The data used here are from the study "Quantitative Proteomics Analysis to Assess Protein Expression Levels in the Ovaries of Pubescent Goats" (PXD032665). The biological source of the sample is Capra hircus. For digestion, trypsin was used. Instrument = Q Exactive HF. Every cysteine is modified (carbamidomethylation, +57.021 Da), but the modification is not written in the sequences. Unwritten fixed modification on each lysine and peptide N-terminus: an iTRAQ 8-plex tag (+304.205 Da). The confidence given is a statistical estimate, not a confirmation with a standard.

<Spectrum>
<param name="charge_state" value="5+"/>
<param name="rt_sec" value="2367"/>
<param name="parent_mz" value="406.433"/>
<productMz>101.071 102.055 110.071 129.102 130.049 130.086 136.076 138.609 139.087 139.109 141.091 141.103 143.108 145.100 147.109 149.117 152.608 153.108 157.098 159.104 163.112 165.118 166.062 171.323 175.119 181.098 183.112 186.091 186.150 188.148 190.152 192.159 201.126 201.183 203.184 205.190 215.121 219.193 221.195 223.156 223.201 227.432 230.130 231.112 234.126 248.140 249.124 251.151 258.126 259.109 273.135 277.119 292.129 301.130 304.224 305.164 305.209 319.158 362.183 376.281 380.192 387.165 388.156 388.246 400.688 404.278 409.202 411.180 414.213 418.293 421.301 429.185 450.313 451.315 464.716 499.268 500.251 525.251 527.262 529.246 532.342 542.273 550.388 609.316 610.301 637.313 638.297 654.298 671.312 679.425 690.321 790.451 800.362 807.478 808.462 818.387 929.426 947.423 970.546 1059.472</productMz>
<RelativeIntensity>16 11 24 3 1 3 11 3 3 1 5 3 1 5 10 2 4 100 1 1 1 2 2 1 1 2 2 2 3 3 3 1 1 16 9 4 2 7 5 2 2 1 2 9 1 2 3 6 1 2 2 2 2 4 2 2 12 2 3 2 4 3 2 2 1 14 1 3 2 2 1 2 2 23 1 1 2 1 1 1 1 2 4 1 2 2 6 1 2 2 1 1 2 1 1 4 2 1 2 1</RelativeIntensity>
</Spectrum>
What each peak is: 451.315 -> y1 +K; 550.388 -> y2 +V; 679.425 -> y3 +E; 807.478 -> y4 +Q; 970.546 -> y5 +Y; 404.278 -> b1 +V; 532.342 -> b2 +Q; 808.462 -> b4 +FE; 790.451 -> b4-18; 376.281 -> a1; 101.071 -> imm. Q; 102.055 -> imm. E; 110.071 -> imm. H; 136.076 -> imm. Y; 305.209 -> whole tag
Rank 1: VQFELHYQEVK
Estimated confidence: 0.99
Could also be: n/a
Chemical formula: C80[13C]14H146N22[15N]2O25
Bond coverage: 8 of 10
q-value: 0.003
Neutral mass: 2027.129 Da
Residues the ladder does not order: F3-E4, L5-H6